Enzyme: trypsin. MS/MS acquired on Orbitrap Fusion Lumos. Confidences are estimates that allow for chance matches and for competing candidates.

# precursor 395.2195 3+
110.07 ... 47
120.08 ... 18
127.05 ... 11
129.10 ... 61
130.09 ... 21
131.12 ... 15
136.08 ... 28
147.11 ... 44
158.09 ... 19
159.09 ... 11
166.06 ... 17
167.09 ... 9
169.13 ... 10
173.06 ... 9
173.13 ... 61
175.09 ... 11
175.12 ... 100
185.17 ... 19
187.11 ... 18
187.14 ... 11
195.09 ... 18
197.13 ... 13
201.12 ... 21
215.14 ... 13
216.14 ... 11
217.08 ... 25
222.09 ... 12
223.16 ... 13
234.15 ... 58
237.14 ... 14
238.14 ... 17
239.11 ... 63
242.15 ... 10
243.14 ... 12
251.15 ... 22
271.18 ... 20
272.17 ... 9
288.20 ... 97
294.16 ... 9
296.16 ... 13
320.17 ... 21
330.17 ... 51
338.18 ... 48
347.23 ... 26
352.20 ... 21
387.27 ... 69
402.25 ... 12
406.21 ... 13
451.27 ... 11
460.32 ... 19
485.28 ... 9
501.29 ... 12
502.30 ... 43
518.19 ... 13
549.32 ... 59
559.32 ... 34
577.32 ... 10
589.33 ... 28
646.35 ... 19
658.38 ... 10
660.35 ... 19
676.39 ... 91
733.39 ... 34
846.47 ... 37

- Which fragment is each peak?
  imm(H) (110.07); y1-NH3 (158.09); internal GD (173.06); a2 (173.13); y1 (175.12); b2 (201.12); internal HL-CO (223.16); internal TH (239.11); internal HL (251.15); y2-NH3 (271.18); y2 (288.20); b3-H2O (320.17); b3 (338.18); internal THL (352.20); y3 (387.27); b4 (451.27); y4 (502.30); y5 (559.32); y6 (646.35); y7 (733.39); y8 (846.47)

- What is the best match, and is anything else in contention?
  VTHLSSGDVLR (very high, 99%)

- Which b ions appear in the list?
  b2, b3 and b4.

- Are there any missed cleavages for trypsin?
  No missed sites.

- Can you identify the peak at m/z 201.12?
  For m/z 201.12, the assignment is b2: the first 2 residues (VT), charge 1+.